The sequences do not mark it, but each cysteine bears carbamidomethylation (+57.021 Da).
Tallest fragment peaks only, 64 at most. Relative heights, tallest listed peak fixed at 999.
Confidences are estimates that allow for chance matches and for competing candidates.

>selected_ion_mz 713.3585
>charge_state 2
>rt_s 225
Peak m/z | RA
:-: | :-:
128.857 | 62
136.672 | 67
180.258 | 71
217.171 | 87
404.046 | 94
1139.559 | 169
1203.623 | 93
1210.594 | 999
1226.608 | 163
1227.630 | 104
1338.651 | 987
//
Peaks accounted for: 1210.594 -> z10, 1338.651 -> z11, 1139.559 -> c10, 1226.608 -> y10
Proposed sequence: AQAEHAEKEKER (confidence 90%)
Mods: none | Error: +1.2 ppm | Bond coverage: 3 of 11 | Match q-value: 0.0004 | From protein: Bromodomain-containing protein 4 (BRD4, O60885) | Protein's organism: Homo sapiens | Observed mass: 1424.702 Da | Order taken from the database: A3-K10, E11-R12

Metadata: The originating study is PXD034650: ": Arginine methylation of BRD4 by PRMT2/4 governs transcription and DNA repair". Sample: Homo sapiens. The study asks how PRMT2/4-mediated arginine methylation regulates BRD4 in transcription and DNA repair. Myc-BRD4 expressed in HEK293T cells was immunoprecipitated, gel-separated and digested to map arginine methylation sites by LC-MS/MS. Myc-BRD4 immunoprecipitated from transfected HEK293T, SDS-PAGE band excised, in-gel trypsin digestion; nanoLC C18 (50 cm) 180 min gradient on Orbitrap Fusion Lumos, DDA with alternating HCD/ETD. Digestion: trypsin. The mass spectrometer used was Orbitrap Fusion Lumos, with ETD as the fragmentation method.